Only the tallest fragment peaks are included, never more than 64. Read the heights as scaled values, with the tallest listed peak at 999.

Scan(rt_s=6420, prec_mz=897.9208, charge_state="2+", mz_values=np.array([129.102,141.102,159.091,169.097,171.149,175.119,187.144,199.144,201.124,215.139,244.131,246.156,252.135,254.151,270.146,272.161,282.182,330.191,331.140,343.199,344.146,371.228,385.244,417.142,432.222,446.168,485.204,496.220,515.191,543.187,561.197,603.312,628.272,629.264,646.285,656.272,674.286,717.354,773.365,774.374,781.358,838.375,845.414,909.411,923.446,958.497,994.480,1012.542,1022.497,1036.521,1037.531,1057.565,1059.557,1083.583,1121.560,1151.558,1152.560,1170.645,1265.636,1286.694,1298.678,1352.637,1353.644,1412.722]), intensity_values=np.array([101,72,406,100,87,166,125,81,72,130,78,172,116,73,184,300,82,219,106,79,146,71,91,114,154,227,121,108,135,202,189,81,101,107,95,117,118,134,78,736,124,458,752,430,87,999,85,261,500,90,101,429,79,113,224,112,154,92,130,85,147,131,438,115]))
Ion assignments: 159.09 = W immonium; 175.12 = y1; 331.14 = b3; 344.15 = internal DDL; 417.14 = internal WDD; 432.22 = y4-CH4SO; 446.17 = b4; 496.22 = y4; 543.19 = b5-H2O; 561.20 = b5; 646.29 = a6; 656.27 = b6-H2O; 674.29 = b6; 717.35 = y7-CH4SO; 774.37 = y8-CH4SO; 781.36 = y7; 838.38 = y8; 845.41 = y9-CH4SO; 909.41 = y9; 958.50 = y10-CH4SO; 1022.50 = y10; 1057.57 = y11-CH4SO; 1121.56 = y11; 1170.65 = y12-CH4SO
Interpretation: SGWDDLVLAGGVESM[+15.9949]SR
Estimated confidence: high, 99%
Modifications: oxidation on M15
Formula: C75H119N21O28S
Calculated mass: 1793.8254 Da
Intensity explained: 58%
Backbone bonds with an ion: 10 of 16
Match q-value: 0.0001
Protein match: Putative acyltransferase Rv0859 (fadA, O53871)
Probably co-isolated: TLGLIGSAAPAAVAAAGDAAK [z=2] - 215.14 = b2; 272.16 = b3; 385.24 = b4; 603.31 = y7; 1012.54 = y12; 1083.58 = y13; 1298.68 = y16

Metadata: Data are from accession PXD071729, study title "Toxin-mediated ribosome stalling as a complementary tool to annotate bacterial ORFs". The sample was taken from Mycobacterium tuberculosis H37Rv. Peptides were produced with trypsin as the protease. For these measurements the instrument was Orbitrap Eclipse.